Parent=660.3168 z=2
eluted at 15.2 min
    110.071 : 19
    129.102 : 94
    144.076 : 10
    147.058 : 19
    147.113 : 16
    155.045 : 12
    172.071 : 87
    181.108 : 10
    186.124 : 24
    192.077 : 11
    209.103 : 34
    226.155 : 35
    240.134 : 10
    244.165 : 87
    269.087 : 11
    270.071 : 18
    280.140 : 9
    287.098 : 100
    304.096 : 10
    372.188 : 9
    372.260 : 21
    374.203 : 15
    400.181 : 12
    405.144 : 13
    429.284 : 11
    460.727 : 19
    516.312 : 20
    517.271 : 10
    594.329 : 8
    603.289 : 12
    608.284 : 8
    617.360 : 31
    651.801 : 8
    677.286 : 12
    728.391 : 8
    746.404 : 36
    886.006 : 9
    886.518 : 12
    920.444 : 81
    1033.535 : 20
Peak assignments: {"147.113": "y1 +K", "244.165": "y2 +P", "372.260": "y3 +K", "429.284": "y4 +G", "516.312": "y5 +S", "617.360": "y6 +T", "746.404": "y7 +E", "920.444": "y8 +C[+71.0371]", "460.727": "y8^2+", "1033.535": "y9 +I", "517.271": "y9^2+", "603.289": "y11^2+ +GD", "172.071": "b2 +NG", "287.098": "b3 +D", "400.181": "b4 +I", "129.102": "y1-H2O", "226.155": "y2-H2O", "728.391": "y7-H2O", "155.045": "b2-NH3", "269.087": "b3-H2O", "270.071": "b3-NH3", "144.076": "a2", "372.188": "a4", "651.801": "parent-NH3^2+", "186.124": "internal-GK", "304.096": "internal-C[+71.0371]E", "374.203": "internal-TSGK", "405.144": "internal-C[+71.0371]ET"}
Sequence: NGDIC[+71.0371]ETSGKPK
Reliability: strong, 90%
Precursor error: +0.3 ppm; Explained intensity: 84%; Protein: Survival motor neuron protein (SMN1, Q16637); Position in protein: 56-67; Protein's organism: Homo sapiens; Precursor neutral mass: 1318.619 Da

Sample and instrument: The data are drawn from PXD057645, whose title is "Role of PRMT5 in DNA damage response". Organism(s): Homo sapiens. Cleaved with trypsin. Data were collected with HCD fragmentation on Orbitrap Exploris 240.